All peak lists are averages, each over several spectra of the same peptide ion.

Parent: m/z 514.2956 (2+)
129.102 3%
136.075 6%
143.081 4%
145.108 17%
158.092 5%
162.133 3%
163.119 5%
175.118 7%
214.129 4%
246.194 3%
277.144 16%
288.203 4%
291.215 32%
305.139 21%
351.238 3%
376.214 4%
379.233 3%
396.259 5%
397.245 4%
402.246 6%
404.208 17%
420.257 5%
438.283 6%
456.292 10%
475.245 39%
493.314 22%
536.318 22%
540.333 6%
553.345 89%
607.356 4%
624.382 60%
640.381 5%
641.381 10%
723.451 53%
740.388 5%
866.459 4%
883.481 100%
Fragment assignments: 175.118 (y(1)), 288.203 (y(2)), 456.292 (y(4)), 553.345 (y(5)), 624.382 (y(6)), 723.451 (y(7)), 305.139 (b(1)), 404.208 (b(2)), 475.245 (b(3)), 740.388 (b(6)), 158.092 (y(1)-17), 438.283 (y(4)-18), 536.318 (y(5)-17), 607.356 (y(6)-17), 277.144 (a(1)), 376.214 (a(2)), 379.233 (internal PPAL), 145.108 (whole tag)
Top hit: (itraq4)-C(cam)VAPPALR
Confidence: 99%
Chemical formula: C42[13C]3H78N13[15N]O11S
Theoretical neutral mass: 1026.5766 Da
Bonds covered: 6 of 7
Residues whose order the peaks leave open: P5-A6

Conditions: Taxonomy: Plasmodium falciparum. Method used for fragmentation: HCD.